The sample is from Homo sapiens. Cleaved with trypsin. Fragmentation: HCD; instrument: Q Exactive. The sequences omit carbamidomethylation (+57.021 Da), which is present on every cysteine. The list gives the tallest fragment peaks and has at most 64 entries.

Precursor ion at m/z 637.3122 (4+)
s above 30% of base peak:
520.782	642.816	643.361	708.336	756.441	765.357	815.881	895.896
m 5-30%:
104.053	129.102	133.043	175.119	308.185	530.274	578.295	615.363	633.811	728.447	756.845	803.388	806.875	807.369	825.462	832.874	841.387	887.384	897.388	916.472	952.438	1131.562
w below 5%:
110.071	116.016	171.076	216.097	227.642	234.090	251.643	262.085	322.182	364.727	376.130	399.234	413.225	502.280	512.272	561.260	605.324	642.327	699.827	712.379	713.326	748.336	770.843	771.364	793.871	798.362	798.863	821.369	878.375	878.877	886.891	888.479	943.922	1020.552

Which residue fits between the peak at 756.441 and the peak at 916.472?
The gap comes to 160.031. The residue that fits is cysteine (C) with carbamidomethylation, residue mass 160.031.

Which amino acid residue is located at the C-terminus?
Arginine, written R.

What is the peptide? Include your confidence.
LREMLICTNMEDLREQTHTR
Conf.: secure
Not ruled out: nothing close

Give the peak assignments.
104.053 is immonium M, 110.071 is immonium H, 133.043 is immonium C(cam), 175.119 is y1, 216.097 is internal TN, 234.090 is internal CT-28, 262.085 is internal CT, 322.182 is b5^2+, 376.130 is internal CTN, 399.234 is b3, 413.225 is y3, 502.280 is a4, 520.782 is y8^2+, 530.274 is b4, 578.295 is y9^2+, 615.363 is a5, 633.811 is y10-18^2+, 642.327 is y5, 642.816 is y10^2+, 643.361 is b5, 699.827 is y11-17^2+, 708.336 is y11^2+, 728.447 is a6, 756.441 is b6, 756.845 is y12-17^2+, 765.357 is y12^2+, 806.875 is y13-18^2+, 807.369 is y13-17^2+, 815.881 is y13^2+, 886.891 is y14-18^2+, 887.384 is y14-17^2+, 888.479 is a7, 895.896 is y14^2+, 916.472 is b7, 943.922 is y15-17^2+, 952.438 is y15^2+, 1131.562 is b9

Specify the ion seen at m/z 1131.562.
The ion at m/z 1131.562 is b9, corresponding to the first 9 residues (LREMLICTN), charge 1+.

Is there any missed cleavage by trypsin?
Total missed: 2 (after R2 and R14).

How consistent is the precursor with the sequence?
Against the calculated m/z of 637.3123, the error is -0.1 ppm.

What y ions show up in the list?
y1, y3, y5, y8, y9, y10, y11, y12, y13, y14 and y15.